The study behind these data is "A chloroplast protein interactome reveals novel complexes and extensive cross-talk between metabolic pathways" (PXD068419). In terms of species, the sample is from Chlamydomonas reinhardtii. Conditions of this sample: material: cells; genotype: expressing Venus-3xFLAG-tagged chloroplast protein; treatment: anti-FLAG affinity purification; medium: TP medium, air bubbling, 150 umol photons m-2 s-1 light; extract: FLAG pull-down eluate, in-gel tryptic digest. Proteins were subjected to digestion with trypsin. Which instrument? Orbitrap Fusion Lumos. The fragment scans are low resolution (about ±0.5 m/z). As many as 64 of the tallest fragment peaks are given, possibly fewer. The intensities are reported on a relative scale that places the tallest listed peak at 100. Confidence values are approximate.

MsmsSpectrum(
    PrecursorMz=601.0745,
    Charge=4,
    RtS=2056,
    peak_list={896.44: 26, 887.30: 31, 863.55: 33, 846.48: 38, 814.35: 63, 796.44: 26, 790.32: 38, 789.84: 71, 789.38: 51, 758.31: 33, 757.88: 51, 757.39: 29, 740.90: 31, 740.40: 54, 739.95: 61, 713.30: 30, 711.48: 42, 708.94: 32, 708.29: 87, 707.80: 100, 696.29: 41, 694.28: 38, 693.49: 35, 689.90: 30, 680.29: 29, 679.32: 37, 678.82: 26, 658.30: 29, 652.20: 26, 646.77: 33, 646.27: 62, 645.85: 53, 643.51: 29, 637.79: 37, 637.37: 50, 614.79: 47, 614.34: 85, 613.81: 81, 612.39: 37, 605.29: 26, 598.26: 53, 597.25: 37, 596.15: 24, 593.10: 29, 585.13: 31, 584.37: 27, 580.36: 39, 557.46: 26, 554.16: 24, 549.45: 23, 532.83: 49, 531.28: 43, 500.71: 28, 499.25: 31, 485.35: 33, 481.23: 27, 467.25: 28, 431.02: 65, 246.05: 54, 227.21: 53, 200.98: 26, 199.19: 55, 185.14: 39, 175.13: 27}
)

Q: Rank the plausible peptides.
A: ILGGTGIVIVSTPEGLM(ox)TDREAR 0.99

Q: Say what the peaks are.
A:
789.84 y14^2
646.27 y5
739.95 y13^2
199.19 a2
246.05 y2
645.85 y11^2
227.21 b2
531.28 y4
711.48 b8
696.29 y12^2
612.39 b7
499.25 b6
584.37 a7
481.23 b6-H2O
175.13 y1
605.29 b13^2
796.44 a9

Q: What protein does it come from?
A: Small ribosomal subunit protein uS8c (rps8, P59775), residues 106 to 128.

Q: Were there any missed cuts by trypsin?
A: Total missed: 1 (after R20).

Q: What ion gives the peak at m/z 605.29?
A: m/z 605.29 is labelled b13^2, which refers to the first 13 residues (ILGGTGIVIVSTP), charge 2+.